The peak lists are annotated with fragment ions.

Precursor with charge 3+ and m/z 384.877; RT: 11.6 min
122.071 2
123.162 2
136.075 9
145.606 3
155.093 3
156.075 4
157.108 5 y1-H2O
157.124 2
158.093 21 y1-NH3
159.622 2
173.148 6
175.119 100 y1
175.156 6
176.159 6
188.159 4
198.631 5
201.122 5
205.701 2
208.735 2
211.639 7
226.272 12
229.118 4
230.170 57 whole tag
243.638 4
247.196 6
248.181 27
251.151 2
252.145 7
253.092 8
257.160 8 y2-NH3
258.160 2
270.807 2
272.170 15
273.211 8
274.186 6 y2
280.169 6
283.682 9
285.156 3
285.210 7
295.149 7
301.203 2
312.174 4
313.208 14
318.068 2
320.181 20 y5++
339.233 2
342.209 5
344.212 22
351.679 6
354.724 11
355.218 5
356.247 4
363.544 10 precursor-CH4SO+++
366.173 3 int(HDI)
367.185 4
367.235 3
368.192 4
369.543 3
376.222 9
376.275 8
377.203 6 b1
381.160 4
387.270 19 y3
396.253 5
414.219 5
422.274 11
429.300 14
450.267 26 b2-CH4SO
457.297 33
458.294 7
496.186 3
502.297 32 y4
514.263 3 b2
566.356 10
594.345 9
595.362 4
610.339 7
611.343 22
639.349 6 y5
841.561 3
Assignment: [+229.1629]-M[+15.9949]HHDIVR - 99%
Mods: a TMT 6/10/11-plex tag on the N-terminus and oxidation on M1 | Explained intensity: 42% | Cleavages seen: 6 of 6 | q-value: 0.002 | Measured neutral mass: 1151.609 Da | Residues the ladder does not order: none

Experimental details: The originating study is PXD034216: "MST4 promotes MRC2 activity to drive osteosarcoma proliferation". Sampled organism(s): Homo sapiens. Sample details: strain: SaOS-2; material: osteosarcoma cells; tmt mix: MST4 overexpression and empty vector control, three replicates each. Enzyme: trypsin. MS/MS on Orbitrap Fusion, fragmentation by HCD.